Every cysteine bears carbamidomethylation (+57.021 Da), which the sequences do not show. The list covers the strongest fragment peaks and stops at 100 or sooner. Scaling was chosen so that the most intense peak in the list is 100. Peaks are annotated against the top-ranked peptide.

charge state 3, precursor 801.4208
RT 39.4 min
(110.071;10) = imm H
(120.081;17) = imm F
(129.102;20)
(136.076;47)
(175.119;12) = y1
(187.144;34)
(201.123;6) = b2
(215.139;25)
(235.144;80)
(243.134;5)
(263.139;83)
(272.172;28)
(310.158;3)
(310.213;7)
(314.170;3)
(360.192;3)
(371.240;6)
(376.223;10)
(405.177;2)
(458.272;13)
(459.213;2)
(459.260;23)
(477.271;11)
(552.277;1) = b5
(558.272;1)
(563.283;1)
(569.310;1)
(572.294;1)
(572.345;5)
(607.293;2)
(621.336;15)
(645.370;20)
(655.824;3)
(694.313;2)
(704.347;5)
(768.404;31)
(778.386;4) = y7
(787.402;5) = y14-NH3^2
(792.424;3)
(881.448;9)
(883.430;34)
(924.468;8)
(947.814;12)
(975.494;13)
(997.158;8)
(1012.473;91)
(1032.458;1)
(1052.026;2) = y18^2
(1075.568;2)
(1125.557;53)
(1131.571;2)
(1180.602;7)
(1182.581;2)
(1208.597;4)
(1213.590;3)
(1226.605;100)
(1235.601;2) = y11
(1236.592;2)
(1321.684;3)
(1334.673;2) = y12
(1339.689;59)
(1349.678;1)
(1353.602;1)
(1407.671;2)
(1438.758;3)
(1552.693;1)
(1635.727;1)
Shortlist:
* SLVHDLFQKVEEAKSSLAMNR (strong, 90%)
Chemical formula: C104H172N30O33S
Share of listed intensity explained: 6%
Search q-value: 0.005

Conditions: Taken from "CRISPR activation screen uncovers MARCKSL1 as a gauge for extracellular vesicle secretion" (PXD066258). Species sampled: Homo sapiens. TurboID streptavidin pull-down gel bands; reduction, alkylation, in-gel trypsin digestion. Proteolytic enzyme: trypsin. Dissociation method: HCD.